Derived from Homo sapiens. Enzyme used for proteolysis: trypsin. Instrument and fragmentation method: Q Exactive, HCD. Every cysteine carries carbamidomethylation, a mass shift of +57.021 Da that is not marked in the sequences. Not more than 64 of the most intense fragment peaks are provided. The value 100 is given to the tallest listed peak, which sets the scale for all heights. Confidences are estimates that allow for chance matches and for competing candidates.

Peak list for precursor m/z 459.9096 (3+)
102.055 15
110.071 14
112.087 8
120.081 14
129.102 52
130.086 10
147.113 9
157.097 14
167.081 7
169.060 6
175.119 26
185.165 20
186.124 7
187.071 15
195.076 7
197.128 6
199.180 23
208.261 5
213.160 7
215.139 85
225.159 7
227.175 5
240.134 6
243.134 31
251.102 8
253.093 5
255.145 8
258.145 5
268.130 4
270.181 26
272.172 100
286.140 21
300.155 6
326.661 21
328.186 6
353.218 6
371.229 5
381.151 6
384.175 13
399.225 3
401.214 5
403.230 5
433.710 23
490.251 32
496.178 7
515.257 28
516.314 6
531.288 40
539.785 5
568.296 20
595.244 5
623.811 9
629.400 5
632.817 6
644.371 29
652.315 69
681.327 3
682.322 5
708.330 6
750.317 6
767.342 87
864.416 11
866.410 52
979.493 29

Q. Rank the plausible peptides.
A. LEGVLVN[+0.9840]HNEPR [very high, 99%]

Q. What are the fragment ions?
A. 102.055 is imm(E), 110.071 is imm(H), 112.087 is imm(R-NH3), 129.102 is internal GV-CO, 157.097 is internal GV, 169.060 is internal EG-H2O, 175.119 is y1, 185.165 is internal VL-CO, 187.071 is internal EG, 213.160 is internal VL, 215.139 is a2, 243.134 is b2, 253.093 is internal N[+0.9840]H, 255.145 is y2-NH3, 268.130 is internal EGV-H2O, 270.181 is internal GVL, 272.172 is y2, 286.140 is internal EGV, 300.155 is b3, 326.661 is y5++, 328.186 is internal LVN[+0.9840], 371.229 is a4, 381.151 is internal HNE, 384.175 is y6++, 399.225 is b4, 401.214 is y3, 433.710 is y7++, 490.251 is y8++, 496.178 is internal N[+0.9840]HNE, 515.257 is y4, 539.785 is y9++, 568.296 is y10++, 623.811 is y11-H2O++, 632.817 is y11++, 652.315 is y5, 750.317 is y6-NH3, 767.342 is y6, 866.410 is y7, 979.493 is y8

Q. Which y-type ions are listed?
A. y1, y2, y3, y4, y5, y6, y7, y8, y9, y10 and y11.

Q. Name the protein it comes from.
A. Myopalladin (MYPN, Q86TC9), residues 578 to 589.

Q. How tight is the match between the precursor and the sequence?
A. Calculation gives m/z 459.9089, hence an error of +1.6 ppm.